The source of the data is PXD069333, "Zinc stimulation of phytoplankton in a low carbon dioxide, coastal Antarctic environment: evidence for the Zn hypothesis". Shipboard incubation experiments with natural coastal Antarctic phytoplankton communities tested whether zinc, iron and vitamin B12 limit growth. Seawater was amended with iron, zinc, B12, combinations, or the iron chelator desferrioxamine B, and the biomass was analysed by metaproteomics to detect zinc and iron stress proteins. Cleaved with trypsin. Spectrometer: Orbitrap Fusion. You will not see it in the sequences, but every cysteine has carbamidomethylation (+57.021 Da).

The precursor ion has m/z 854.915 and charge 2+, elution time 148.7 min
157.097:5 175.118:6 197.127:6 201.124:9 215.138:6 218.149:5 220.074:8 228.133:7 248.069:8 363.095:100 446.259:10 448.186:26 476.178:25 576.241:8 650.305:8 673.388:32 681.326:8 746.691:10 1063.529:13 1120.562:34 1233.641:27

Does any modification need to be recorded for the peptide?
No, none.

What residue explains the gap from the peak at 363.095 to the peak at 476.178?
The difference is 113.083, which corresponds to leucine or isoleucine (L/I), residue mass 113.084.

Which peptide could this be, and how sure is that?
CSDIIGGAFDGAVLDAK, confident, 99%

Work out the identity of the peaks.
ion	m/z
y2	218.149
y4	446.259
y7	673.388
y11	1063.529
y12	1120.562
y13	1233.641
b2	248.069
b3	363.095
b4	476.178
y2-NH3	201.124
a2	220.074
a4	448.186
internal IGG	228.133

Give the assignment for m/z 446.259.
Peak m/z 446.259 -> y4: the last 4 residues (LDAK), charge 1+.